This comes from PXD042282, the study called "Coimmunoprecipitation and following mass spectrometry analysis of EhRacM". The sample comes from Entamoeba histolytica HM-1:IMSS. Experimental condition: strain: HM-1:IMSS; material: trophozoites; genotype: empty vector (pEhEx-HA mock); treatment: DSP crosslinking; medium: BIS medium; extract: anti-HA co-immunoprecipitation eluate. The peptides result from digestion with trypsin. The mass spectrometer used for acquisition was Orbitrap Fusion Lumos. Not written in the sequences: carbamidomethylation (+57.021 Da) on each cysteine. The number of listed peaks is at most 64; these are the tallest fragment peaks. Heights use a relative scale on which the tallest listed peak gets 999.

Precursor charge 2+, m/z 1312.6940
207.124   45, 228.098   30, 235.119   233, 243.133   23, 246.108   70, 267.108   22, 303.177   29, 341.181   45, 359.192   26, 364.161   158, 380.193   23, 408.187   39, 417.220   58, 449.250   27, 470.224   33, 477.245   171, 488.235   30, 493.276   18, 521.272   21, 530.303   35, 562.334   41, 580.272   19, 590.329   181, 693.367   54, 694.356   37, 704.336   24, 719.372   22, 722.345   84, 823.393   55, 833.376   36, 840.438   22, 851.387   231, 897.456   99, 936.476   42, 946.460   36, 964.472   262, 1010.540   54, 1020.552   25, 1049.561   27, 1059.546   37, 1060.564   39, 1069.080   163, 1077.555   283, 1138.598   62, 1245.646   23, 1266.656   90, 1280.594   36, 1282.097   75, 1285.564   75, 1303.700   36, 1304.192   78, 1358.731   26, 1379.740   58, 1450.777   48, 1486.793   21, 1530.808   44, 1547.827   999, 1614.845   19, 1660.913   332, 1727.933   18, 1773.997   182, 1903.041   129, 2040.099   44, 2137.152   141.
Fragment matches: 303.177 is y2, 417.220 is y3, 530.303 is y4, 693.367 is y5, 840.438 is y6, 897.456 is y7, 1010.540 is y8, 1138.598 is y9, 1266.656 is y10, 1379.740 is y11, 1450.777 is y12, 1547.827 is y13, 1660.913 is y14, 1773.997 is y15, 1903.041 is y16, 2040.099 is y17, 1020.552 is y17(2+), 2137.152 is y18, 1069.080 is y18(2+), 246.108 is b3, 359.192 is b4, 488.235 is b5, 722.345 is b7, 851.387 is b8, 964.472 is b9, 1077.555 is b10, 1245.646 is b12, 1358.731 is b13, 1486.793 is b14, 1614.845 is b15, 1727.933 is b16, 1530.808 is y13-NH3, 1060.564 is y18-NH3(2+), 228.098 is b3-H2O, 341.181 is b4-H2O, 470.224 is b5-H2O, 704.336 is b7-H2O, 833.376 is b8-H2O, 946.460 is b9-H2O, 1059.546 is b10-H2O, 823.393 is a8, 936.476 is a9, 1049.561 is a10, 1304.192 is prec-NH3(2+), 207.124 is internal PH-CO, 235.119 is internal PH, 243.133 is internal LE, 267.108 is internal HE, 364.161 is internal EPH, 380.193 is internal HEI, 477.245 is internal LEPH, 493.276 is internal HEIL, 590.329 is internal PHEIL
Proposed peptide: SGTLEPHEILPALQQLGFYINQR, high
Modified residues: none | Elemental formula: C119H186N32O35 | Share of listed intensity explained: 92% | Backbone bonds with an ion: 19 of 22 | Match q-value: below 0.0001 | Protein: EF-hand calcium-binding domain containing protein (EHI_060740, C4MBE2) | Residues: 138-160 | Precursor neutral mass: 2623.373 Da | Order not fixed by the main ion series: S1-T3, Q22-R23